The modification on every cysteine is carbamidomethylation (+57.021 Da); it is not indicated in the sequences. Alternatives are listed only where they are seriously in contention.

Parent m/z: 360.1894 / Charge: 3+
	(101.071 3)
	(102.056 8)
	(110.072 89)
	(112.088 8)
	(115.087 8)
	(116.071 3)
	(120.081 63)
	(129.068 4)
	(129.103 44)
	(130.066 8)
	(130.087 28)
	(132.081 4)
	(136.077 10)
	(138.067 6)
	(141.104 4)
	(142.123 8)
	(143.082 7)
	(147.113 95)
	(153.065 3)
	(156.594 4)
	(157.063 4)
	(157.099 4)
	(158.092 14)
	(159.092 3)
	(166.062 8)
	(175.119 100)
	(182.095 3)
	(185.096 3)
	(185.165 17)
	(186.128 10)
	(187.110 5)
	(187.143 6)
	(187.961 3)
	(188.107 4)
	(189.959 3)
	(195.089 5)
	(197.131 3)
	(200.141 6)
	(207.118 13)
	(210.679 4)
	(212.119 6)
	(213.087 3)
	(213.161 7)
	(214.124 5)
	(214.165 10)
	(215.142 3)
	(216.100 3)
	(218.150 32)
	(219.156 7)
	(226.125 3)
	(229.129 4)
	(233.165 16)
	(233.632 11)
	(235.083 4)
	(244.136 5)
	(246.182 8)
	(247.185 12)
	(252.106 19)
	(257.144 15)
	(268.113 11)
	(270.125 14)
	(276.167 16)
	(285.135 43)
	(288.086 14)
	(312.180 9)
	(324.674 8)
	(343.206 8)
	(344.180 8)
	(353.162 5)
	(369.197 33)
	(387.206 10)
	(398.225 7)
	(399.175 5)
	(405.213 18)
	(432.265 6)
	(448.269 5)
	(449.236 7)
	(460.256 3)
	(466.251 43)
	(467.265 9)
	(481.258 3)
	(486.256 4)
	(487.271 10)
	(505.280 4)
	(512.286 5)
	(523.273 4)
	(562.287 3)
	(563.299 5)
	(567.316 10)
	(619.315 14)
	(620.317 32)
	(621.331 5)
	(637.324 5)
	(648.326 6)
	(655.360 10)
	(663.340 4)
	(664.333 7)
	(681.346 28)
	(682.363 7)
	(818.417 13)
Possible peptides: {"LFHNTPGHR": "99%"}
Mods: none
Calculated monoisotopic mass: 1077.5468 Da
Precursor mass error: -0.4 ppm
Share of listed intensity explained: 36%
Observed mass: 1077.546 Da
Residues the ladder does not order: L1-F2, N4-T5
Annotation:
175.119	y1
312.180	y2
156.594	y2++
369.197	y3
466.251	y4
233.632	y4++
681.346	y6
818.417	y7
398.225	b3
158.092	y1-NH3
449.236	y4-NH3
663.340	y6-H2O
664.333	y6-NH3
233.165	a2
110.072	imm H
112.088	imm R-NH3
120.081	imm F

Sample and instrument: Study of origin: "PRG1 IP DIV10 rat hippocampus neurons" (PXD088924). The sample comes from Rattus norvegicus. Conditions of this sample: material: primary hippocampal neurons, immunoprecipitate; time: 10 days in vitro. Proteins were cut into peptides with trypsin. MS/MS acquired on Q Exactive HF-X. Note that fragments of known charge are reported as if singly charged.